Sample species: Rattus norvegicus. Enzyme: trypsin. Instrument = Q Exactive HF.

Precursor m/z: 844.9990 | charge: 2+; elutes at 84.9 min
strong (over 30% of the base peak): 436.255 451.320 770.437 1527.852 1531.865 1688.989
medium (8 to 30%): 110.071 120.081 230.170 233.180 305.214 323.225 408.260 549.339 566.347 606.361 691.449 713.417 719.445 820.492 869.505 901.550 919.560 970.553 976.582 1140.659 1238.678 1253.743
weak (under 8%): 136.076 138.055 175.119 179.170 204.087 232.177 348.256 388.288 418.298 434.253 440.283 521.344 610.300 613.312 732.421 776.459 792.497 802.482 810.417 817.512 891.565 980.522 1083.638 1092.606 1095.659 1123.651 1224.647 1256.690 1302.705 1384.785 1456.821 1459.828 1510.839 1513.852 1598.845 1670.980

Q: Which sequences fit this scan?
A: (+304.21)-MIGLTVGFDK(+304.21)
Estimated confidence: 99%
Runners-up: n/a

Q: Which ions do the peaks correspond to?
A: 120.081 Imm-F, 305.214 intact tag, 408.260 a1+, 436.255 b1+, 451.320 y1+, 521.344 a2+, 549.339 b2+, 566.347 y2+, 606.361 b3+, 691.449 a4+, 713.417 y3+, 719.445 b4+, 770.437 y4+, 792.497 a5+, 802.482 b5-H2O+, 820.492 b5+, 869.505 y5+, 891.565 a6+, 901.550 b6-H2O+, 919.560 b6+, 970.553 y6+, 976.582 b7+, 1083.638 y7+, 1095.659 a8+, 1123.651 b8+, 1140.659 y8+, 1238.678 b9+, 1253.743 y9+, 1688.989 p+